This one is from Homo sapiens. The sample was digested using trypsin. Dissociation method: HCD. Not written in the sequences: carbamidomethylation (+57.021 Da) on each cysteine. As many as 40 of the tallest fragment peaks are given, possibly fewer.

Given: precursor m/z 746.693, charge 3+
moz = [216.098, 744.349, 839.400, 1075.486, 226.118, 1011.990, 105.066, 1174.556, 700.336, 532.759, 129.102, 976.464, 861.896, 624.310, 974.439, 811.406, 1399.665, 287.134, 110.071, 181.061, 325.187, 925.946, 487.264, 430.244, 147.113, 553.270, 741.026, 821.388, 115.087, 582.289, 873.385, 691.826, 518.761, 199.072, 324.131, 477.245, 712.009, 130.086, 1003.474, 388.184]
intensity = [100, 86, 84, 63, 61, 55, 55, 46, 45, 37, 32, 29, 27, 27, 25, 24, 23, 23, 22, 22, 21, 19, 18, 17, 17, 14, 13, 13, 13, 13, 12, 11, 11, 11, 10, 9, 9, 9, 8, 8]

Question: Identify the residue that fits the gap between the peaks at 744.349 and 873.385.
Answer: The gap amounts to 129.036; the matching residue is glutamate (E) at residue mass 129.043.

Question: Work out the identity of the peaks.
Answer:
* 110.07 = imm H
* 129.10 = y1-H2O
* 130.09 = y1-NH3
* 147.11 = y1
* 199.07 = b2-NH3
* 216.10 = b2
* 226.12 = internal PQ
* 287.13 = b3
* 324.13 = internal GEH
* 325.19 = internal PQV
* 388.18 = b4
* 430.24 = y3
* 487.26 = y4
* 532.76 = b10^2
* 582.29 = b11^2
* 624.31 = b12-NH3^2
* 691.83 = y12-NH3^2
* 700.34 = y12^2
* 744.35 = y6
* 811.41 = a8
* 821.39 = b8-H2O
* 839.40 = b8
* 861.90 = y15^2
* 873.39 = y7
* 925.95 = y16^2
* 974.44 = y8
* 976.46 = y17^2
* 1003.47 = y18-NH3^2
* 1011.99 = y18^2
* 1075.49 = y9
* 1174.56 = y10
* 1399.67 = y12

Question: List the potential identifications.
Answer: SQATKGEHPQVTTEPCGPWK (confidence 99%)